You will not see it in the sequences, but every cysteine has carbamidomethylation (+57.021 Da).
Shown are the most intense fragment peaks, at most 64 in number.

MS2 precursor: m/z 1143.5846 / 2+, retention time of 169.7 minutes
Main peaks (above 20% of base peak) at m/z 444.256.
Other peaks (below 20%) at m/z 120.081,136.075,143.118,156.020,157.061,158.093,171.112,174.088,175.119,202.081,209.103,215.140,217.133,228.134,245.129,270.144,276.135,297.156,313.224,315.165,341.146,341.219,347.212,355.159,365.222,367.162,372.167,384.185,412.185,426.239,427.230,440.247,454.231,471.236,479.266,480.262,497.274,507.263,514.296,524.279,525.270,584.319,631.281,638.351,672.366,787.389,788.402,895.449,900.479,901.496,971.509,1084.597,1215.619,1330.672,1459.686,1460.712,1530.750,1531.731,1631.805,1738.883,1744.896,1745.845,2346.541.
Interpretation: NSLGGLLTAEDMLALDIDPTAR
Assignment confidence: high, 99%
Also possible: n/a
Modified residues: none
Precursor error: -1.2 ppm
Explained intensity: 66%
Protein match: Ribosomal RNA small subunit methyltransferase A (rsmA, B4F2I2)
Position in protein: 227-248
Protein's organism: Proteus mirabilis
Precursor neutral mass: 2285.155 Da
Ion assignments: int(LG-CO) at 143.118, y1-NH3 at 158.093, int(LG) at 171.112, a2 at 174.088, y1 at 175.119, b2 at 202.081, int(LT) at 215.140, int(LGG) at 228.134, int(PTA) at 270.144, b3-H2O at 297.156, b3 at 315.165, int(LGGL) at 341.219, b4-NH3 at 355.159, b5-NH3 at 412.185, y4-H2O at 426.239, y4-NH3 at 427.230, y4 at 444.256, b6-H2O at 524.279, b6-NH3 at 525.270, b7-NH3 at 638.351, y6 at 672.366, y7 at 787.389, y8 at 900.479, y9 at 971.509, y10 at 1084.597, y11 at 1215.619, y12 at 1330.672, y13 at 1459.686, y14 at 1530.750, y15 at 1631.805, y16 at 1744.896

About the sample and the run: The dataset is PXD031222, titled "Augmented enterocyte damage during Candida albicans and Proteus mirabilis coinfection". Organisms in this study: Candida albicans and Proteus mirabilis HI4320. Sample conditions: strain: HI4320; medium: KBM cell culture medium; treatment: none (unconditioned medium); time: 5 h. Digestion of the proteins employed trypsin. The measurements were made on Q Exactive HF.